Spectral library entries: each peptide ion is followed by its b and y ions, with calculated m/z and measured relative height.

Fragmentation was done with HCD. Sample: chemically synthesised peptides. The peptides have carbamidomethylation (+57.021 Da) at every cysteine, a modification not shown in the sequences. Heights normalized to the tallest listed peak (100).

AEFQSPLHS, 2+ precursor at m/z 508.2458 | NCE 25
201.087  90% = b2; 243.109  14% = y2; 348.155  16% = b3; 408.206  74% = y7(2+); 453.246  39% = y4; 455.725  6% = b8(2+); 472.727  5% = y8(2+); 476.214  6% = b4
540.278  90% = y5; 668.336  46% = y6; 815.405  100% = y7; 944.447  5% = y8

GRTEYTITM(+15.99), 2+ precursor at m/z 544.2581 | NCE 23
166.053  52% = y1; 267.101  100% = y2; 380.185  8% = y3; 444.220  5% = b4; 461.735  11% = b8(2+); 481.233  6% = y4; 515.747  10% = y8(2+); 607.283  9% = b5
644.296  3% = y5; 708.331  16% = b6; 821.415  100% = b7; 922.463  64% = b8

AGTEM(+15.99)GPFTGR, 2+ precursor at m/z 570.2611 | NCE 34
129.066  6% = b2; 175.119  16% = y1; 230.114  25% = b3; 232.140  10% = y2; 289.158  3% = y5(2+); 333.188  15% = y3; 359.156  7% = b4; 391.187  4% = y7(2+)
455.708  4% = y8(2+); 480.257  7% = y4; 506.192  5% = b5; 534.743  3% = y10(2+); 563.213  3% = b6; 577.309  41% = y5; 634.331  100% = y6; 781.366  46% = y7
807.334  3% = b8; 910.409  14% = y8; 1011.456  3% = y9

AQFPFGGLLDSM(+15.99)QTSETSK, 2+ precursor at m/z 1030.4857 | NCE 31
147.113  11% = y1; 200.103  100% = b2; 234.145  16% = y2; 335.193  15% = y3; 347.171  16% = b3; 464.235  7% = y4; 551.267  25% = y5; 652.315  14% = y6
735.343  3% = y14(2+); 780.373  5% = y7; 857.404  76% = y16(2+); 930.938  49% = y17(2+); 1014.441  26% = y9; 1129.468  35% = y10; 1242.552  34% = y11; 1412.657  13% = y13
1469.679  23% = y14; 1616.747  6% = y15; 1713.800  18% = y16

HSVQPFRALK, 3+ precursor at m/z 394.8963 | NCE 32
147.113  35% = y1; 225.098  66% = b2; 226.616  3% = b4(2+); 260.197  4% = y2; 324.167  38% = b3; 331.234  4% = y3; 366.232  16% = y6(2+); 426.727  27% = b7(2+)
452.225  27% = b4; 462.246  29% = b8(2+); 479.795  2% = y8(2+); 487.335  10% = y4; 518.788  11% = b9(2+); 523.311  3% = y9(2+); 634.404  20% = y5; 731.456  100% = y6
859.515  10% = y7; 923.485  1% = b8

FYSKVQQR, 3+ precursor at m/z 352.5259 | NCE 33
175.119  45% = y1; 303.178  14% = y2; 329.703  11% = y5(2+); 373.219  16% = y6(2+); 431.236  40% = y3; 454.751  5% = y7(2+); 530.305  100% = y4; 658.399  20% = y5
745.432  25% = y6